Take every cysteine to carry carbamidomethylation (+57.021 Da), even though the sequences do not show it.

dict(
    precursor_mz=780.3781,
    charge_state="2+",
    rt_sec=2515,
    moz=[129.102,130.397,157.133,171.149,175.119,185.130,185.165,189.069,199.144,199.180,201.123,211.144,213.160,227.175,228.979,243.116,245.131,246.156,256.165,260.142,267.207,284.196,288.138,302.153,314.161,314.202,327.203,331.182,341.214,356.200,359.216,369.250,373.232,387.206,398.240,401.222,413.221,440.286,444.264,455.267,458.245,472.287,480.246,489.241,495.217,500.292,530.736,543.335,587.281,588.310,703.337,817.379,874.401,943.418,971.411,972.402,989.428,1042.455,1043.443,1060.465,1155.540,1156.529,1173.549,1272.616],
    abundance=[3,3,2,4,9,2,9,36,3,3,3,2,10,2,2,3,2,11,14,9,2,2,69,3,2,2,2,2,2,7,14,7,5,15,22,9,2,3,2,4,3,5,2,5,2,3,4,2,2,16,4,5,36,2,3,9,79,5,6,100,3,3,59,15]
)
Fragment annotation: 175.119: y1, 246.156: y2, 489.241: y4, 588.310: y5, 703.337: y6, 817.379: y7, 874.401: y8, 989.428: y9, 495.217: y9++, 1060.465: y10, 530.736: y10++, 1173.549: y11, 587.281: y11++, 1272.616: y12, 189.069: b2, 288.138: b3, 387.206: b4, 500.292: b5, 971.411: y9-H2O, 972.402: y9-NH3, 1042.455: y10-H2O, 1043.443: y10-NH3, 1155.540: y11-H2O, 1156.529: y11-NH3, 260.142: a3, 157.133: internal LA-CO, 171.149: internal VV-CO, 185.130: internal LA, 185.165: internal VL-CO, 199.144: internal VV, 213.160: internal VL, 256.165: internal GVV, 284.196: internal VLA, 369.250: internal GVVL
Potential peptides:
1. MGVVLAN(deam)GNDVNEAR | 99%
Elemental formula: C63H106N20O24S | Calculated monoisotopic mass: 1558.7410 Da | Precursor error: +0.4 ppm | Cleavages seen: 12 of 14

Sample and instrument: Experimental condition: organism: Metallosphaera javensis; material: whole cells; treatment: none (host monoculture). Enzyme used for proteolysis: trypsin. Spectra were recorded on Orbitrap Exploris 480 using HCD fragmentation.